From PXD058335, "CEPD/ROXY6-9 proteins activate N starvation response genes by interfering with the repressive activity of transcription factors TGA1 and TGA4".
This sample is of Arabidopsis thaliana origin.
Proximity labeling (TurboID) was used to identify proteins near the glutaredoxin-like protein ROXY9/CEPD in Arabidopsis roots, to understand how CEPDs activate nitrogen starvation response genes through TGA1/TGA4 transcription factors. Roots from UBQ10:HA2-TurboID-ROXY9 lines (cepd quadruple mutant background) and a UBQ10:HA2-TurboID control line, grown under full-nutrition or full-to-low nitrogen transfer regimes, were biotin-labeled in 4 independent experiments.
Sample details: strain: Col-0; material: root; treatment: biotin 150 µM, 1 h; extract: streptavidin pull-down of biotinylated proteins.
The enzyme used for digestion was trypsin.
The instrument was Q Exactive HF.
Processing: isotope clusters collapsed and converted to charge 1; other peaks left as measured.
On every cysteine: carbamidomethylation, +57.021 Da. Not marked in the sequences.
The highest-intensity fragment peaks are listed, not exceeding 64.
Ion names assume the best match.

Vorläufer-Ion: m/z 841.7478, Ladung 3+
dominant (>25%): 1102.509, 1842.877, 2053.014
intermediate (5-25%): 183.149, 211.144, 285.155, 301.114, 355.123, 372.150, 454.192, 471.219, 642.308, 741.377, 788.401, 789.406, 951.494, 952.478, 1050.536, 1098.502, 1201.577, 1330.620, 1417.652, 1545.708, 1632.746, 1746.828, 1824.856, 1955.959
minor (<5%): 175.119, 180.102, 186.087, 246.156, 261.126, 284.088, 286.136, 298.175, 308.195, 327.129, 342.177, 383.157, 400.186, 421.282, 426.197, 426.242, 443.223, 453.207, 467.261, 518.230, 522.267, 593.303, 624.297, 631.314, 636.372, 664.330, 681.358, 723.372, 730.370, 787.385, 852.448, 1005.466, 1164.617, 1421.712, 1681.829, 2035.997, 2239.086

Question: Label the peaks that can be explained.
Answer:
| m/z | ion |
|---|---|
| 175.119 | y1 |
| 246.156 | y2 |
| 522.267 | y4 |
| 593.303 | y5 |
| 730.370 | y6 |
| 787.385 | y7 |
| 1102.509 | y10 |
| 1201.577 | y11 |
| 1330.620 | y12 |
| 1417.652 | y13 |
| 1545.708 | y14 |
| 1632.746 | y15 |
| 1842.877 | y17 |
| 1955.959 | y18 |
| 2053.014 | y19 |
| 2239.086 | y21 |
| 285.155 | b3 |
| 342.177 | b4 |
| 471.219 | b5 |
| 681.358 | b7 |
| 1824.856 | y17-18 |
| 2035.997 | y19-17 |
| 453.207 | b5-18 |
| 454.192 | b5-17 |
| 664.330 | b7-17 |
| 443.223 | a5 |
| 183.149 | PL-28 internal |
| 186.087 | AN internal |
| 211.144 | PL internal |
| 298.175 | PLS internal |
| 301.114 | NGE internal |
| 308.195 | PLP internal |
| 372.150 | ANGE internal |
| 421.282 | PLPL internal |
| 636.372 | PLPLSQ internal |
| 642.308 | PLSQSE internal |

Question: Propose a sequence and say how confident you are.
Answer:
- VANGEPLPLSQSEVPMSGHAFEAR	confident

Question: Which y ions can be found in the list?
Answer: y1, y2, y4, y5, y6, y7, y10, y11, y12, y13, y14, y15, y17, y18, y19 and y21.

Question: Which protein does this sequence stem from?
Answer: Methylcrotonoyl-CoA carboxylase subunit alpha, mitochondrial (MCCA, Q42523), residues 352 to 375; it is shared, with other genes numbering 2.

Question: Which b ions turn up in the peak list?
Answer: b3, b4, b5 and b7.

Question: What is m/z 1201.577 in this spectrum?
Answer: The signal at m/z 1201.577 corresponds to y11, namely the last 11 residues (VPMSGHAFEAR), charge 1+.